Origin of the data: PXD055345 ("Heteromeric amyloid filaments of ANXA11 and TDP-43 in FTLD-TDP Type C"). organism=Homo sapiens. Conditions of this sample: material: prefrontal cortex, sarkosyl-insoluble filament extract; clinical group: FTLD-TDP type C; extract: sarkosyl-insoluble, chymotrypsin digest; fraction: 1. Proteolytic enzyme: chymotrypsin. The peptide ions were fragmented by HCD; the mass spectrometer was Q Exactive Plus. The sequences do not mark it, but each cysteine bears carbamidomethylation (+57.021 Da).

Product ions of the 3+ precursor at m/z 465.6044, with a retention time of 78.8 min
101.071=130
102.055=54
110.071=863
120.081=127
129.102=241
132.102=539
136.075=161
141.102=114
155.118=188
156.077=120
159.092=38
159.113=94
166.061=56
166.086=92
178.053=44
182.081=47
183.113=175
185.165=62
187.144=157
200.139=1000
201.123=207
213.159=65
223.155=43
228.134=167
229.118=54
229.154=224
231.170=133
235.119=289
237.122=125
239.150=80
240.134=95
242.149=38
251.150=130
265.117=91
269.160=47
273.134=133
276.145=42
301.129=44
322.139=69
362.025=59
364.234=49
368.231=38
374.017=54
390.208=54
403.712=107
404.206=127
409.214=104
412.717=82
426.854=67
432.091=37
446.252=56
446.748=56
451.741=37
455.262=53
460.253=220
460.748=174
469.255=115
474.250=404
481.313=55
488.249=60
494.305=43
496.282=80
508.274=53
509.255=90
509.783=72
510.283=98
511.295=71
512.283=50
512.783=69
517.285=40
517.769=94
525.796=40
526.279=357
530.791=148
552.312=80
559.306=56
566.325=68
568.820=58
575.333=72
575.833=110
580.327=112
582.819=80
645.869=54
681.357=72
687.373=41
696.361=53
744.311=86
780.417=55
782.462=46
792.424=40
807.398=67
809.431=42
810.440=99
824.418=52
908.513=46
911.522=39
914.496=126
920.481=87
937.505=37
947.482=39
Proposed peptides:
1. NIQKESTLHLVL, probability 99%
Bond coverage: 6 of 11
Order not shown by the fragments: N1-I2, Q3-K4, E5-L8
Peak assignments: y1 (132.10); y2 (231.17); y4 (481.31); y8 (911.52); b2 (228.13); b8 (914.50); b9²⁺ (526.28); b10²⁺ (582.82); y2-H2O (213.16); y10-H2O²⁺ (575.33); y10-NH3²⁺ (575.83); b9-NH3²⁺ (517.77); a2 (200.14); int(LHL) (364.23); Imm-Q (101.07); Imm-E (102.06); Imm-H (110.07)